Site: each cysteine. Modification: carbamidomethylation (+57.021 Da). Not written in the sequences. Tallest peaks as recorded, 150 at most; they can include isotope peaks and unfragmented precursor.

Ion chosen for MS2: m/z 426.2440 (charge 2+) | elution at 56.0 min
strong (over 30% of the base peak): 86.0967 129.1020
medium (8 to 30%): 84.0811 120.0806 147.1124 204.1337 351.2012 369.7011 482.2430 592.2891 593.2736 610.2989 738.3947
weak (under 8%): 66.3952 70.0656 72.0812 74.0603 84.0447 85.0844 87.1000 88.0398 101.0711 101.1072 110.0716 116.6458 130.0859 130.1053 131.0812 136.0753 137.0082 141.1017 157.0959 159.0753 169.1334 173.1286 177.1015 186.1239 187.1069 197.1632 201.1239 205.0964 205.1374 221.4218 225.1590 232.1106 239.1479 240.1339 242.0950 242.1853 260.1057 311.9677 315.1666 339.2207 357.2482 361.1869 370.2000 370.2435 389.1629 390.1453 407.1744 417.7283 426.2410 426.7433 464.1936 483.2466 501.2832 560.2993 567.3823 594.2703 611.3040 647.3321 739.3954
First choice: LKQMFGK, 99%
Error: -0.1 ppm | Neutral mass: 850.473 Da | Order taken from the database: none
Peaks accounted for: 84.0447 -> imm(Q-NH3), 84.0811 -> imm(K-NH3), 85.0844 -> imm(K-NH3) M+1, 86.0967 -> imm(L/I), 87.1000 -> imm(L/I) M+1, 101.0711 -> imm(Q), 101.1072 -> imm(K), 120.0806 -> imm(F), 129.1020 -> y1-H2O, 130.0859 -> y1-NH3, 130.1053 -> y1-H2O M+1, 147.1124 -> y1, 177.1015 -> internal FG-CO, 186.1239 -> y2-H2O, 187.1069 -> y2-NH3, 204.1337 -> y2, 205.0964 -> internal FG, 205.1374 -> y2 M+1, 225.1590 -> b2-NH3, 232.1106 -> internal QM-CO, 242.1853 -> b2, 260.1057 -> internal QM, 351.2012 -> y3, 361.1869 -> y6-NH3^2+, 369.7011 -> y6^2+, 370.2000 -> y6^2+ M+1, 370.2435 -> b3, 407.1744 -> internal QMF, 417.7283 -> precursor-NH3^2+, 426.2410 -> precursor^2+, 426.7433 -> precursor^2+ M+1, 464.1936 -> internal QMFG, 482.2430 -> y4, 483.2466 -> y4 M+1, 501.2832 -> b4, 593.2736 -> y5-NH3, 610.2989 -> y5, 611.3040 -> y5 M+1, 738.3947 -> y6, 739.3954 -> y6 M+1

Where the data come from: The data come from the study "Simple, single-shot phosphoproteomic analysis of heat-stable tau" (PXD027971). The study's record names Macaca mulatta and Rattus norvegicus. The proteins underwent trypsin digestion. Mass spectrometer: Q Exactive.